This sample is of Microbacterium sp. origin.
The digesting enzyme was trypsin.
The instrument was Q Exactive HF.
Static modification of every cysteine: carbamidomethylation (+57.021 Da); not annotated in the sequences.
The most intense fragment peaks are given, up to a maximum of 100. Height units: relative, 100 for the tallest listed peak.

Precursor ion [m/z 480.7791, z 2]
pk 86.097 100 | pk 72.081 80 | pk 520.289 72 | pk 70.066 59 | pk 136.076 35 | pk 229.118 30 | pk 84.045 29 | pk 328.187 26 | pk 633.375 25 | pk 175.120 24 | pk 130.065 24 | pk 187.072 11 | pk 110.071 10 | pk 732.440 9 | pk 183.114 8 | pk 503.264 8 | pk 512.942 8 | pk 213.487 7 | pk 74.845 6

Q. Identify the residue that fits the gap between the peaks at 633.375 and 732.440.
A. The spacing of 99.065 matches valine (V), whose residue mass is 99.068.

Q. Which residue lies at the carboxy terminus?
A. Residue: arginine (R).

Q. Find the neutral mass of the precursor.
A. Take the m/z, subtract 1.00728, multiply what remains by 2, and you get 959.544 Da.

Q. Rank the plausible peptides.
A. LDVLPFTR
ID confidence: secure, 99%

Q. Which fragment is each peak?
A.
m/z 86.097: imm(L/I)
m/z 72.081: imm(V)
m/z 520.289: y4
m/z 70.066: imm(P)
m/z 229.118: b2
m/z 328.187: b3
m/z 633.375: y5
m/z 175.120: y1
m/z 732.440: y6
m/z 503.264: y4-NH3

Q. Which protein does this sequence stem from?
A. MFS transporter (NMQ05_09060, A0ACD4BAT9, Microbacterium maritypicum), residues 16 to 23 (shared; other genes: 3).